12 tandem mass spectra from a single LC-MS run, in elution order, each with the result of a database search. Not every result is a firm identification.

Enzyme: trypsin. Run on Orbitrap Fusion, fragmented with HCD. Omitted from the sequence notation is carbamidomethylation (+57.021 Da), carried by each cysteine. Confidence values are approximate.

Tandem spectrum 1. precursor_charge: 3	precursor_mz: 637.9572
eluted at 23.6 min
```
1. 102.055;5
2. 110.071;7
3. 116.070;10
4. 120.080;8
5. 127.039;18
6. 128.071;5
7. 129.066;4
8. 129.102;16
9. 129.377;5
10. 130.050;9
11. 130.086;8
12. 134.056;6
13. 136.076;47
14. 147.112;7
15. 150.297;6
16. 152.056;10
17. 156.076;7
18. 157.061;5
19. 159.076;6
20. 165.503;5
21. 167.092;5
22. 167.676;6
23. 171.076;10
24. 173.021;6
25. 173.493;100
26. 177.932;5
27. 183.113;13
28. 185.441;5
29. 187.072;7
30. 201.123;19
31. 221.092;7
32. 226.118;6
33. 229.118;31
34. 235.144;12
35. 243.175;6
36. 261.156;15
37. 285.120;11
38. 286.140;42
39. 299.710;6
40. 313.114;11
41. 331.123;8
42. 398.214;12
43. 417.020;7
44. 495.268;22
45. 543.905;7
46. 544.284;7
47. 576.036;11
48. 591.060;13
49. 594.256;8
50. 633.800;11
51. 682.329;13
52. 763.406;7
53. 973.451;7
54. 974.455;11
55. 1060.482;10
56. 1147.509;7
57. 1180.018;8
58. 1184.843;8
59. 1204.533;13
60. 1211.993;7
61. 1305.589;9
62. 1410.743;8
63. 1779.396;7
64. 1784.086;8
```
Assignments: 110.071 imm. H | 129.102 y1-H2O | 130.086 y1-NH3 | 136.076 imm. Y | 147.112 y1 | 201.123 a2 | 229.118 b2 | 261.156 y2 | 331.123 int(DAGS) | 398.214 y3 | 495.268 y4 | 594.256 y12-NH3²⁺ | 973.451 y9 | 1060.482 y10 | 1147.509 y11 | 1204.533 y12 | 1305.589 y13
Suggested sequence: IDAGSYTGSSGGYNSPHNK (prob. 99%)
Mass error: +5.4 ppm
Share of listed intensity explained: 33%
Bond coverage: 10 of 18
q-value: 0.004
Peptide ends: one end was not made by the enzyme

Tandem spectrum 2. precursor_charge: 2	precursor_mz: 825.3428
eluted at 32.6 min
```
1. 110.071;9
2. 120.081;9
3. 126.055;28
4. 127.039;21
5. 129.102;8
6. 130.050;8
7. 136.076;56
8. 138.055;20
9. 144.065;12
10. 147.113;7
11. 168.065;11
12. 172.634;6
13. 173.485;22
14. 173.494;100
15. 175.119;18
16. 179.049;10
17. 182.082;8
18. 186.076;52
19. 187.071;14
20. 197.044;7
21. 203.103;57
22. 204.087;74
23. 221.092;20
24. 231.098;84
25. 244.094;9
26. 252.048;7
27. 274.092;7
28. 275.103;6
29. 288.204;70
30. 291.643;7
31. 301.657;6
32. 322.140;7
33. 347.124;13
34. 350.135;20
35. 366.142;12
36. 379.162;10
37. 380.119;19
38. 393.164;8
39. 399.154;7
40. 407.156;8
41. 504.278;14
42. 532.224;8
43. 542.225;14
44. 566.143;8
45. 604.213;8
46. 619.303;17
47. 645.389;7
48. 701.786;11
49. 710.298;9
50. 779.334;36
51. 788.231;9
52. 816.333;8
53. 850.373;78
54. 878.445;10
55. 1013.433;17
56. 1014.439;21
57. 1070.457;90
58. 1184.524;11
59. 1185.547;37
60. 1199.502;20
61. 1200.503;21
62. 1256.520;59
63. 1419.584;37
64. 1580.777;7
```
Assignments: 136.076 imm. Y | 175.119 y1 | 187.071 int(GE) | 203.103 a2 | 221.092 int(YG) | 231.098 b2 | 244.094 int(GEG) | 288.204 y2 | 350.135 int(EYG) | 407.156 int(YGEG) | 504.278 y4 | 619.303 y5 | 701.786 y12-NH3²⁺ | 710.298 y12²⁺ | 779.334 y6 | 816.333 parent-H2O²⁺ | 850.373 y7 | 1013.433 y8 | 1014.439 y8 isotope | 1070.457 y9 | 1199.502 y10 | 1200.503 y10 isotope | 1256.520 y11 | 1419.584 y12
Suggested sequence: TEYGEGYACDTDLR (prob. 99%)
Mass error: +2.1 ppm
Share of listed intensity explained: 55%
Bond coverage: 11 of 13
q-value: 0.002
Source protein: Uromodulin (UMOD, P07911)
Location: 187-200
Peptide ends: one end was not made by the enzyme

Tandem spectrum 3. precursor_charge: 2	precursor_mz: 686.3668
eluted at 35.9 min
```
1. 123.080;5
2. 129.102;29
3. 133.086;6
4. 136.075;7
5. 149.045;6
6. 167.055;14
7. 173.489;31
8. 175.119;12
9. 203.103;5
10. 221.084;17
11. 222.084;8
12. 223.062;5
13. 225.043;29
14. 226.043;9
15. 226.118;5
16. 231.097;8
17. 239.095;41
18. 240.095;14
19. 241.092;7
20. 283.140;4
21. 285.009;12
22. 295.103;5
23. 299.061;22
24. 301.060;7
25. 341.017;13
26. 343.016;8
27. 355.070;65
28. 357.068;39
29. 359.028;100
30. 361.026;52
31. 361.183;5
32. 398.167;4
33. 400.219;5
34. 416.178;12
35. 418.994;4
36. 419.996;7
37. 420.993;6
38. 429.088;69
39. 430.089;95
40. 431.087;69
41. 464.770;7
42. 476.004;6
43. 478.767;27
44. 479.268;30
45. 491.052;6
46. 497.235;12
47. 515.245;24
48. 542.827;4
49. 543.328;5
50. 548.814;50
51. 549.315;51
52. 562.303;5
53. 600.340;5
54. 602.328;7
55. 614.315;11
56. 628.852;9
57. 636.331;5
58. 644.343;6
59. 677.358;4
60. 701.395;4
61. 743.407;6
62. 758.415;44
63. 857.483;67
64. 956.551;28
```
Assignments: 175.119 y1 | 361.183 y3 | 398.167 b4-H2O | 416.178 b4 | 497.235 b5-H2O | 515.245 b5 | 542.827 y10²⁺ | 543.328 y10²⁺ isotope | 600.340 y11²⁺ | 602.328 y5 | 614.315 b6 | 628.852 y12²⁺ | 677.358 parent-H2O²⁺ | 701.395 y6 | 758.415 y7 | 857.483 y8 | 956.551 y9
Suggested sequence: DGDKVVGVQLADR (prob. 99%)
Mass error: +2.7 ppm
Share of listed intensity explained: 20%
Bond coverage: 10 of 12
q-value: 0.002
Peptide ends: one end was not made by the enzyme

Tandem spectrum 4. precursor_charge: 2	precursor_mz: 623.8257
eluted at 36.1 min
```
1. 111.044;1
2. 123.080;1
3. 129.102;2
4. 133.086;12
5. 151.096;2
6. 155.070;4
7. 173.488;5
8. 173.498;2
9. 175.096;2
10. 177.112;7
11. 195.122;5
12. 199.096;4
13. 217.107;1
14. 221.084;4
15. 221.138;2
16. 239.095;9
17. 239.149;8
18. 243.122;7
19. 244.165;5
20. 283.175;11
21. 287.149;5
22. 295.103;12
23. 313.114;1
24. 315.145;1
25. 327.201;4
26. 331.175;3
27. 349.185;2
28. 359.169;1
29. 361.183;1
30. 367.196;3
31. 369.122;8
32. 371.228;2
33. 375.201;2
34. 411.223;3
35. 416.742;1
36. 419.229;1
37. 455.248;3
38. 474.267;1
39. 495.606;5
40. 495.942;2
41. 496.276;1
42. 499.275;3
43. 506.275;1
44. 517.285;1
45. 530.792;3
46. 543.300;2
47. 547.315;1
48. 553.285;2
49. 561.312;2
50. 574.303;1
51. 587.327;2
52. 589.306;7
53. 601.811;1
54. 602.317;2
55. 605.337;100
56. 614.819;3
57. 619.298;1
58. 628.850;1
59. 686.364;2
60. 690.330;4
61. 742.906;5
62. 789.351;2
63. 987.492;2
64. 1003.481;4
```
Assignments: nothing assigned
Suggested sequence: unassigned

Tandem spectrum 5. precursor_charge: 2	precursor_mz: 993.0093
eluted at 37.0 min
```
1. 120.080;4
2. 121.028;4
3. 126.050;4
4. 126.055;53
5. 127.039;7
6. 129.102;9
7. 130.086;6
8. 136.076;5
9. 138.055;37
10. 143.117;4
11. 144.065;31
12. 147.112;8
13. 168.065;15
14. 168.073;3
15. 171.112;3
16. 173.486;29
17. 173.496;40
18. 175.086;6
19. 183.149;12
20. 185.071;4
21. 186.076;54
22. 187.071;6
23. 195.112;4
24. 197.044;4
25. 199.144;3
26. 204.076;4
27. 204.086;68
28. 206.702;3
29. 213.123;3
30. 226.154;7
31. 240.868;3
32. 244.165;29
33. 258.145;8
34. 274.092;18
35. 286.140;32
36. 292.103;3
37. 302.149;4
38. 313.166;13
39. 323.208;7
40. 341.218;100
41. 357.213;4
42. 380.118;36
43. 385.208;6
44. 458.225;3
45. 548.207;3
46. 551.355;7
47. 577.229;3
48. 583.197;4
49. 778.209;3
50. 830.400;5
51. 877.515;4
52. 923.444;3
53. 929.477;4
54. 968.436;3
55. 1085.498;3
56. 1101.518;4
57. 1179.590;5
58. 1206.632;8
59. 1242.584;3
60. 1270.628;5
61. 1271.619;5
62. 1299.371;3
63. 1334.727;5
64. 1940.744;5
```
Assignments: 129.102 y1-H2O | 130.086 y1-NH3 | 147.112 y1 | 187.071 b2 | 226.154 y2-H2O | 244.165 y2 | 258.145 a3 | 286.140 b3 | 323.208 y3-H2O | 341.218 y3 | 357.213 a4 | 385.208 b4 | 458.225 int(KDVD) | 551.355 y5 | 830.400 b7 | 877.515 y9-CH4SO | 929.477 b8 | 1101.518 b10 | 1206.632 y12-CH4SO | 1270.628 y12 | 1334.727 y13-CH4SO
Suggested sequence: ADVVW[Oxidation]KDVDGVSM[Oxidation]PIPPK (prob. 55%)

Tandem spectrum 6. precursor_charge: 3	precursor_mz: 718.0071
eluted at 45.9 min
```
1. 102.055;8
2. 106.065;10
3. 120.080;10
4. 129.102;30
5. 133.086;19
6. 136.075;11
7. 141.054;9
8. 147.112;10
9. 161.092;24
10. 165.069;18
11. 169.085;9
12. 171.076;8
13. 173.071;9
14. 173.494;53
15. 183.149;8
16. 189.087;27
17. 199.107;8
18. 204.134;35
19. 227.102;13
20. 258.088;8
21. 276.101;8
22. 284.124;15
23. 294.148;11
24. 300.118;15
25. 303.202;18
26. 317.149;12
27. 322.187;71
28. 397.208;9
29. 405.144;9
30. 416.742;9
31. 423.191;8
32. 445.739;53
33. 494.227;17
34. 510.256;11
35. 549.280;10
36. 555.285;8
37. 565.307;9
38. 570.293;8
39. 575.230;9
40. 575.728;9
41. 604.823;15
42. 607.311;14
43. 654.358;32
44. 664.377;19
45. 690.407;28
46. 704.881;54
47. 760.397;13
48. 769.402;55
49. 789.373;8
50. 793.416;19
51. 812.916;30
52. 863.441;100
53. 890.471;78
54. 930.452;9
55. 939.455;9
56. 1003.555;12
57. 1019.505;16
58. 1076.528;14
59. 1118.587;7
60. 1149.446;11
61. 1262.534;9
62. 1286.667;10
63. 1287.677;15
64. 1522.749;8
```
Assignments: 102.055 imm. E | 120.080 imm. F | 258.088 b2-H2O | 276.101 b2 | 284.124 int(PAD) | 322.187 y2 | 397.208 int(PADI) | 405.144 b3 | 445.739 y7²⁺ | 565.307 y4 | 575.230 b9²⁺ | 575.728 b9²⁺ isotope | 664.377 y5 | 793.416 y6 | 890.471 y7 | 1003.555 y8 | 1118.587 y9 | 1149.446 b9 | 1262.534 b10 | 1286.667 y11 | 1287.677 y11 isotope
Suggested sequence: M[Oxidation]QEDW[Dioxidation]KPADIPEVKDFR (prob. 85%)
Mass error: +2.4 ppm
Share of listed intensity explained: 32%
Bond coverage: 10 of 16
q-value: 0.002

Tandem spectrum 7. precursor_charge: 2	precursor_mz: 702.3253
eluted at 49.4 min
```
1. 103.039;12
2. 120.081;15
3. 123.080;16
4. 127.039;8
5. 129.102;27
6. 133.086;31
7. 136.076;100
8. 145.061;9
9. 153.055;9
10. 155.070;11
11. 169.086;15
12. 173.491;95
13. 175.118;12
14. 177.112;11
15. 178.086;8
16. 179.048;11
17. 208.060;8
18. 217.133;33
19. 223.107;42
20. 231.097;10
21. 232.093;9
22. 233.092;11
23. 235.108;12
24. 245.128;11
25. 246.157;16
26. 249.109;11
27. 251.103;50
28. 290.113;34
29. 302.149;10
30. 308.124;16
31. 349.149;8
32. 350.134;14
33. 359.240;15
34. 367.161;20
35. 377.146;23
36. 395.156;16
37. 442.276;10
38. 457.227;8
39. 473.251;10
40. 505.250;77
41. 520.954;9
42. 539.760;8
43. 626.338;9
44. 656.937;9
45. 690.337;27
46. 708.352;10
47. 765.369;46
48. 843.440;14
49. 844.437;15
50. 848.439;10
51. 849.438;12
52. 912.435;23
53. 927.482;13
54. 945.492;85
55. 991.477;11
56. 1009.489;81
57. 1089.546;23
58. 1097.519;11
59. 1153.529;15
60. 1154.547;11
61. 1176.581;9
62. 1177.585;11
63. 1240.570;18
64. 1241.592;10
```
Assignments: 120.081 imm. F | 136.076 imm. Y | 145.061 int(SG) | 175.118 y1 | 217.133 int(PF-CO) | 223.107 a2 | 232.093 int(SGS) | 233.092 b2-H2O | 245.128 int(PF) | 246.157 y2 | 251.103 b2 | 290.113 b3-H2O | 302.149 int(PFG) | 308.124 b3 | 359.240 y3 | 367.161 a4 | 377.146 b4-H2O | 395.156 b4 | 473.251 y4-NH3 | 505.250 y8²⁺ | 539.760 y9-H2O²⁺ | 708.352 y5 | 765.369 y6 | 912.435 y7 | 1009.489 y8 | 1240.570 y11
Suggested sequence: YSGSPFGW[Dioxidation]MIAR (prob. 70%); YSGSPFGWM[Dioxidation]IAR (prob. 20%)

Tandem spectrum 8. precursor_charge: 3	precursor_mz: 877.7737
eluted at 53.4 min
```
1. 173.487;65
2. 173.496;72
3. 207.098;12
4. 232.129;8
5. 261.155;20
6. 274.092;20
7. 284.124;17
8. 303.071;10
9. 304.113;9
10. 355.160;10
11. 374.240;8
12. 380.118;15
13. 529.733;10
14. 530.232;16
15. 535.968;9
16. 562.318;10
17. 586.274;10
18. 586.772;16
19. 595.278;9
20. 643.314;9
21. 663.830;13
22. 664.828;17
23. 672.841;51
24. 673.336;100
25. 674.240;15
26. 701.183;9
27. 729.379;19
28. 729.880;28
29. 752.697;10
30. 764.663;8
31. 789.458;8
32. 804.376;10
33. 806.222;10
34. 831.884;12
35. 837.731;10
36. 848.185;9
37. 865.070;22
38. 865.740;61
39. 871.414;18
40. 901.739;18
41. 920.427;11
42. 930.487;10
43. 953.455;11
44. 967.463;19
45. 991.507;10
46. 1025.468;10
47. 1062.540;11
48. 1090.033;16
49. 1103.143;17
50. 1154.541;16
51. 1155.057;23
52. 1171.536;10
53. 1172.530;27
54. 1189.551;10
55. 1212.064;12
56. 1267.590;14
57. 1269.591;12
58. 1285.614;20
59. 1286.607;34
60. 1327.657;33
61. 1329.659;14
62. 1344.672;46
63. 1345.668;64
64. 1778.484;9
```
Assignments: 261.155 y3 | 284.124 int(PDA) | 355.160 int(PDAA) | 374.240 y4 | 562.318 y6 | 664.828 y14-NH3²⁺ | 673.336 y14²⁺ | 729.880 y15²⁺ | 789.458 y8 | 991.507 y10 | 1062.540 y11 | 1269.591 b13-NH3 | 1327.657 y14-H2O | 1345.668 y14
Suggested sequence: NGDSGMLVNTALLPDAAN[Deamidated]SNITSIGGK (prob. 75%); NGDSGMLVNTALLPDAANSN[Deamidated]ITSIGGK (prob. 15%)

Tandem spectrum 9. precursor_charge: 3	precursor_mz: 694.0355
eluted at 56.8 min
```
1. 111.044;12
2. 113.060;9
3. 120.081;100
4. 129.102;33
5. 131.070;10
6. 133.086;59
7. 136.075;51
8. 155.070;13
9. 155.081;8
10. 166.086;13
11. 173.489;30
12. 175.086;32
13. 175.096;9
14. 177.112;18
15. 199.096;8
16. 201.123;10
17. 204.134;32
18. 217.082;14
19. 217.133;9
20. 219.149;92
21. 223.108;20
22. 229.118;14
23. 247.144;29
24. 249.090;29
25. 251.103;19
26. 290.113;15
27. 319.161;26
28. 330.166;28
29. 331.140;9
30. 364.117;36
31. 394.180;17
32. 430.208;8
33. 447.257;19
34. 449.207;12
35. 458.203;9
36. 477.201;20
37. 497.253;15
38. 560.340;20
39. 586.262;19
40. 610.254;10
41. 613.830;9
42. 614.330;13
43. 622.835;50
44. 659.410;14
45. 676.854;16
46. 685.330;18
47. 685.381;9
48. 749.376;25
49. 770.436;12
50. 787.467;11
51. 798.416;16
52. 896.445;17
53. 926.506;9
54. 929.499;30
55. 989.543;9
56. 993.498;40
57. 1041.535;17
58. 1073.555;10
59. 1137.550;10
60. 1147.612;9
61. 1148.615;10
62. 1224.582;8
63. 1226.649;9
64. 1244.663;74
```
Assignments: 120.081 imm. F | 129.102 y1-H2O | 155.081 int(PG) | 201.123 int(DL-CO) | 204.134 y2 | 217.082 int(TD) | 219.149 a2 | 229.118 int(DL) | 247.144 b2 | 249.090 int(M[Oxidation]T) | 319.161 y3 | 330.166 int(TDL) | 331.140 int(W[Oxidation]Q) | 364.117 int(M[Oxidation]TD) | 394.180 b3 | 430.208 int(W[Oxidation]QV) | 447.257 y4 | 458.203 int(PGTW[Oxidation]) | 477.201 int(M[Oxidation]TDL) | 560.340 y5 | 586.262 int(PGTW[Oxidation]Q) | 610.254 b5 | 613.830 y11-H2O²⁺ | 614.330 y11-H2O²⁺ isotope | 622.835 y11²⁺ | 659.410 y6 | 685.330 int(PGTW[Oxidation]QV) | 770.436 y7-NH3 | 787.467 y7 | 989.543 y8 | 1073.555 y9-NH3 | 1147.612 y10 | 1148.615 y10 isotope | 1226.649 y11-H2O | 1244.663 y11
Suggested sequence: FVM[Oxidation]TDLLPGTW[Oxidation]QVLKDGK (prob. 90%)
Mass error: +6.5 ppm
Share of listed intensity explained: 60%
Bond coverage: 12 of 17
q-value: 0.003

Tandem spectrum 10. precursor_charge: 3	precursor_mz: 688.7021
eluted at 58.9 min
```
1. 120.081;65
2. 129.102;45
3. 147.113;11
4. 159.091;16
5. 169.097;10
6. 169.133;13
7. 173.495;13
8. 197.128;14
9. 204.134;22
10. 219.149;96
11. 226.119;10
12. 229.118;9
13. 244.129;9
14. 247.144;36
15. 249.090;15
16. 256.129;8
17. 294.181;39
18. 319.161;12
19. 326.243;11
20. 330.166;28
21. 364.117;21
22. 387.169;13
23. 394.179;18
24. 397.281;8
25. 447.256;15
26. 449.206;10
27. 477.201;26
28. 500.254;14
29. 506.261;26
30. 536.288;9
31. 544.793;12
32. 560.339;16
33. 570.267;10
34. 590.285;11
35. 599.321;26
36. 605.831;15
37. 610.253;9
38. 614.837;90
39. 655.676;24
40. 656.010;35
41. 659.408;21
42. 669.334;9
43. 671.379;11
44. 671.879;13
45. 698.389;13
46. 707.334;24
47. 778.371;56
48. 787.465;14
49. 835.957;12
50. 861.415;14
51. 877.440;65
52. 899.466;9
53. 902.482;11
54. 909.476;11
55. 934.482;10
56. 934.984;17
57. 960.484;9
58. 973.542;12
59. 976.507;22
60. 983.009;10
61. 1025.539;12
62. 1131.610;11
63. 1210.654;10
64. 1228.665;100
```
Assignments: nothing assigned
Suggested sequence: no confident match

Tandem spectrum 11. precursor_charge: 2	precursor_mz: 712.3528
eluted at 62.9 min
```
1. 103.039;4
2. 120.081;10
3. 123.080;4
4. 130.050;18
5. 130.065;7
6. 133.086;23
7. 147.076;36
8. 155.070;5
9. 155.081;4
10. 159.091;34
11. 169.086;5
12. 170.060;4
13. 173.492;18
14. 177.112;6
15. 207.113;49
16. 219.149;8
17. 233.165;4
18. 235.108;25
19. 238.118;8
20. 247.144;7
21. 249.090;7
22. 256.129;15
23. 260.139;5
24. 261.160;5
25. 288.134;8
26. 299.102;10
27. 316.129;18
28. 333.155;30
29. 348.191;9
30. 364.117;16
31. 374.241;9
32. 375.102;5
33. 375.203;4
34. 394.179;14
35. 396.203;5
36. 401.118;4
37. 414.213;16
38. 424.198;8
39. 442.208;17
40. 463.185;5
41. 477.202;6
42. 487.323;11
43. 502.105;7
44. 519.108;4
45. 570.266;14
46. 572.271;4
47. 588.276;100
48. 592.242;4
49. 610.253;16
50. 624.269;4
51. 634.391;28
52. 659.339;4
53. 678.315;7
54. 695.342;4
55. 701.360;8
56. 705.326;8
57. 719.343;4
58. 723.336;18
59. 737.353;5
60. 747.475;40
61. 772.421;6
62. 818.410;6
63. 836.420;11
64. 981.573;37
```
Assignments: 120.081 imm. F | 130.050 y1-NH3 | 147.076 y1 | 155.081 int(PG) | 159.091 imm. W | 219.149 a2 | 238.118 int(PGT-H2O) | 247.144 b2 | 249.090 int(M[Oxidation]T) | 256.129 int(PGT) | 260.139 int(TW-CO) | 288.134 int(TW) | 316.129 y2-NH3 | 333.155 y2 | 364.117 int(M[Oxidation]TD) | 394.179 b3 | 442.208 int(PGTW) | 463.185 int(VM[Oxidation]TD) | 477.202 int(M[Oxidation]TDL) | 570.266 y5-H2O | 588.276 y5 | 592.242 b5-H2O | 610.253 b5 | 659.339 b6-CH4SO | 695.342 a6 | 701.360 y6 | 705.326 b6-H2O | 723.336 b6 | 772.421 b7-CH4SO | 818.410 b7-H2O | 836.420 b7
Suggested sequence: FVM[Oxidation]TDLLPGTWQ (prob. 99%)
Mass error: +4.0 ppm
Share of listed intensity explained: 55%
Bond coverage: 7 of 11
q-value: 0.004
Peptide ends: one end was not made by the enzyme

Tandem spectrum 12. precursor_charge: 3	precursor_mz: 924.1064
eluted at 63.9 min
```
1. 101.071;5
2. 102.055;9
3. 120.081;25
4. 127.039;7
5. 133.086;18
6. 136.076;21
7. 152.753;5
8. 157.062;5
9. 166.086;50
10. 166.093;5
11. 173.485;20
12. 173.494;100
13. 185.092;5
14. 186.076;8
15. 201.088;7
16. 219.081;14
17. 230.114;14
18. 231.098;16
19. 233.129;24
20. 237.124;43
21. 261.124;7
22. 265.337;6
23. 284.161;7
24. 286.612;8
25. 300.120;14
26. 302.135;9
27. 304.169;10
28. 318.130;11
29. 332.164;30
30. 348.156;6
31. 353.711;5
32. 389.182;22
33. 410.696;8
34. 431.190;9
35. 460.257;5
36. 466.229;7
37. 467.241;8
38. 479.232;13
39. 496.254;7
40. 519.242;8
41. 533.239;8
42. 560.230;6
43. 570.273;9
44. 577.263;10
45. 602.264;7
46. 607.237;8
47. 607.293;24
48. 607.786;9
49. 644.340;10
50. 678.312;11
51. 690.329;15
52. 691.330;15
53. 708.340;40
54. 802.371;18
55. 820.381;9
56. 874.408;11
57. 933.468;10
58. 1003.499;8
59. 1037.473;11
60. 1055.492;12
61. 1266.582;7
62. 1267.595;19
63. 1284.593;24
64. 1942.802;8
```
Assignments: 101.071 imm. Q | 102.055 imm. E | 120.081 imm. F | 136.076 imm. Y | 166.086 y1 | 219.081 b2 | 237.124 y2 | 300.120 int(STE-H2O) | 302.135 int(TEA) | 304.169 a3 | 318.130 int(STE) | 332.164 b3 | 348.156 y3-H2O | 389.182 int(QPY) | 460.257 int(ALFQ) | 479.232 b4 | 533.239 int(PYQGS) | 577.263 int(PSYTQ) | 607.293 b5 | 644.340 b6-CH4SO | 690.329 b6-H2O | 708.340 b6 | 874.408 b8-H2O | 1037.473 b9-H2O | 1055.492 b9 | 1266.582 b11-H2O | 1284.593 b11
Suggested sequence: M[Oxidation]ALFQTPSYTQPYQGSSVTLSTEAF (prob. 90%)
Mass error: +4.7 ppm
Share of listed intensity explained: 51%
Bond coverage: 9 of 24
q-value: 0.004
Source protein: Uromodulin (UMOD, P07911)
Location: 460-484
Peptide ends: one end was not made by the enzyme